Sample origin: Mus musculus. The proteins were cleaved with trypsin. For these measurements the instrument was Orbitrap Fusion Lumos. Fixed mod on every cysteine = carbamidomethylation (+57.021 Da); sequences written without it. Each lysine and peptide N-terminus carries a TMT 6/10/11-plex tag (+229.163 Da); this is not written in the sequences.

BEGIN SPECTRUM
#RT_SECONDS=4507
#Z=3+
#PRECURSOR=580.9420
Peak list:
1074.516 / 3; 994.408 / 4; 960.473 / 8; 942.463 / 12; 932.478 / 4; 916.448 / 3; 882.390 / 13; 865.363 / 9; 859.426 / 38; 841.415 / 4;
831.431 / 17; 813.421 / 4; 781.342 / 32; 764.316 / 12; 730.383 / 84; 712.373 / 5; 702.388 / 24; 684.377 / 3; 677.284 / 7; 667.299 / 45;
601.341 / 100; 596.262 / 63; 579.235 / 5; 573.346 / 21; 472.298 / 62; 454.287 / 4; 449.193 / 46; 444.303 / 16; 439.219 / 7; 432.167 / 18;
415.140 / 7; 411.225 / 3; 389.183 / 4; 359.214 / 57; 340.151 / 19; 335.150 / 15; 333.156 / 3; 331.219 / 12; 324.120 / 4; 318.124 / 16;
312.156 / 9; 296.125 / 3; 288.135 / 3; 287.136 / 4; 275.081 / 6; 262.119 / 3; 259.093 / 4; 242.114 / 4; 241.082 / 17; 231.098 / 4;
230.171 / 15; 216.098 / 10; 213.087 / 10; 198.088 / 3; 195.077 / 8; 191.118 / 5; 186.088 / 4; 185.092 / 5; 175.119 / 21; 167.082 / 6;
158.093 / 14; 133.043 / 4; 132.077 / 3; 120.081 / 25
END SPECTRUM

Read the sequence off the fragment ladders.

Precursor m/z 580.9420 at 3+ works out to 1739.804 Da neutral mass.

y ions, from the C-terminus, starting at water plus a proton (19.018):
y1 175.119: +156.101 = R
y2 335.150: +160.031 = C(+57.02)
y3 449.193: +114.043 = N
y4 596.262: +147.069 = F
y5 667.299: +71.037 = A
y6 781.342: +114.043 = N
y7 882.390: +101.048 = T
From the final y ion to the full peptide (MH+): 858.42 = a gap that this step does not resolve

With a proton (1.007) as the starting point, the b ladder from the N-terminus reads:
b1 359.214: +358.207 = E with the terminal +229.16
b2 472.298: +113.084 = L/I
b3 601.341: +129.043 = E
b4 730.383: +129.042 = E
b5 859.426: +129.043 = E
b6 960.473: +101.047 = T
b7 1074.516: +114.043 = N

This spectrum was matched to ELEEETNAFNCR, which has a computed mass of 1739.799 Da. Telling L from I takes more than these masses.

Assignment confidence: very strong
Fragment assignments: {"Imm-F": 120.08, "Imm-C(cam)": 133.04, "y(1)-NH3": 158.09, "y(1)": 175.12, "NA internal": 186.09, "TN-H2O internal": 198.09, "ET-H2O internal": 213.09, "TN internal": 216.10, "tag ion": 230.17, "ET internal": 231.10, "EE-H2O internal": 241.08, "EE internal": 259.09, "FN internal": 262.12, "NC internal": 275.08, "TNA internal": 287.14, "y(2)-NH3": 318.12, "a(1)": 331.22, "NAF internal": 333.16, "y(2)": 335.15, "b(1)": 359.21, "y(3)-NH3": 432.17, "a(2)": 444.30, "y(3)": 449.19, "b(2)-H2O": 454.29, "b(2)": 472.30, "a(3)": 573.35, "y(4)-NH3": 579.24, "y(4)": 596.26, "b(3)": 601.34, "y(5)": 667.30, "a(4)": 702.39, "b(4)-H2O": 712.37, "b(4)": 730.38, "y(6)-NH3": 764.32, "y(6)": 781.34, "a(5)": 831.43, "b(5)-H2O": 841.42, "b(5)": 859.43, "y(7)-NH3": 865.36, "y(7)": 882.39, "a(6)": 932.48, "b(6)-H2O": 942.46, "b(6)": 960.47, "y(8)-NH3": 994.41, "b(7)": 1074.52}